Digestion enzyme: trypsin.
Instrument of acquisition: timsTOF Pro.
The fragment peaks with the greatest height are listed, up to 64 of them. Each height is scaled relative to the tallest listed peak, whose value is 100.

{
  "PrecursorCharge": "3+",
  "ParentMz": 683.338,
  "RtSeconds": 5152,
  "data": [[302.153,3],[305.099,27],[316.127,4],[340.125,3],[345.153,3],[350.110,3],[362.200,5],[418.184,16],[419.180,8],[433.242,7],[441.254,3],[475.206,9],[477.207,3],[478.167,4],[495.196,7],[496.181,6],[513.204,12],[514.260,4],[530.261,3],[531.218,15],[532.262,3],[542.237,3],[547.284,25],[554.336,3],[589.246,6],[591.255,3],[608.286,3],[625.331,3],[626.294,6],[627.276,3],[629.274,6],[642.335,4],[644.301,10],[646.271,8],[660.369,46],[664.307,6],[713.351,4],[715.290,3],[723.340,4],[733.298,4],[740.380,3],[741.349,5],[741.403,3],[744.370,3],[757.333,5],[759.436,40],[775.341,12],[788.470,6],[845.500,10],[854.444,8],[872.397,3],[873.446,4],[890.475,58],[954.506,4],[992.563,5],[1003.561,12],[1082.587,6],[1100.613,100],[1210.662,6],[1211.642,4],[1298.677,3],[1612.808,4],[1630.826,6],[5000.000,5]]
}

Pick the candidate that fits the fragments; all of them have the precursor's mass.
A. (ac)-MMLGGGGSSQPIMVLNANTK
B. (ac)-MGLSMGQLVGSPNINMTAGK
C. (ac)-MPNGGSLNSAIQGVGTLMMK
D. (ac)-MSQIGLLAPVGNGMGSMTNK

Best fit: A

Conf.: firm
Fragment matches: 362.200 [y3] | 433.242 [y4] | 547.284 [y5] | 660.369 [y6] | 759.436 [y7] | 890.475 [y8] | 1003.561 [y9] | 1100.613 [y10] | 1630.826 [y17] | 305.099 [b2] | 418.184 [b3] | 475.206 [b4] | 589.246 [b6] | 646.271 [b7] | 733.298 [b8] | 530.261 [y5-NH3] | 873.446 [y8-NH3] | 1210.662 [y11-H2O] | 1211.642 [y11-NH3] | 1298.677 [y12-NH3] | 1612.808 [y17-H2O] | 715.290 [b8-H2O] | 302.153 [internal MLG] | 441.254 [internal PIMV] | 554.336 [internal PIMVL]